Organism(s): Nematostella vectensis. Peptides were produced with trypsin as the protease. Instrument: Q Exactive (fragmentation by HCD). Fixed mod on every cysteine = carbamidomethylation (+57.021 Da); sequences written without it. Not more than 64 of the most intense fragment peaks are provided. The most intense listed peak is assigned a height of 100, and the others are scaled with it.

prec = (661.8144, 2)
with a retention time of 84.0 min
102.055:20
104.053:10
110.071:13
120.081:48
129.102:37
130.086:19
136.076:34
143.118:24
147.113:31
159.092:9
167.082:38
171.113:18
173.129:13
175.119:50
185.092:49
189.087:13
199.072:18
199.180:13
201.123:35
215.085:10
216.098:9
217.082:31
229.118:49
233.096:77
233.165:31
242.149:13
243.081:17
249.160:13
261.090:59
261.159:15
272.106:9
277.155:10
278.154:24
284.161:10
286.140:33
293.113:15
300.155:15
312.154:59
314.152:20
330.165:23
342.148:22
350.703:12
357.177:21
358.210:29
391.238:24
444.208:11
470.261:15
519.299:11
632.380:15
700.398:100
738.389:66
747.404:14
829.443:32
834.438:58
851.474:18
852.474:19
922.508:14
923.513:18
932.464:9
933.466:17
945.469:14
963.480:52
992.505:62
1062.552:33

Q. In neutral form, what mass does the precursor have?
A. (m/z − 1.00728) × 2 = 1321.614 Da.

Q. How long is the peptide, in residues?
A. Its length is 11 residues.

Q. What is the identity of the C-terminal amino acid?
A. Lysine, K.

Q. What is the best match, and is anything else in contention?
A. EMVESDLQLMK (highly likely, 90%)

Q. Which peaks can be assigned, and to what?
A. {"y1": 147.113, "y2": 278.154, "y3": 391.238, "y4": 519.299, "y5": 632.380, "y6": 747.404, "y7": 834.438, "y8": 963.480, "y9": 1062.552, "b2": 261.090, "y1-H2O": 129.102, "y1-NH3": 130.086, "y8-H2O": 945.469, "b2-H2O": 243.081, "b3-H2O": 342.148, "a1": 102.055, "a2": 233.096, "internal DLQ": 357.177, "internal SDLQ": 444.208, "internal DLQL": 470.261, "M immonium": 104.053}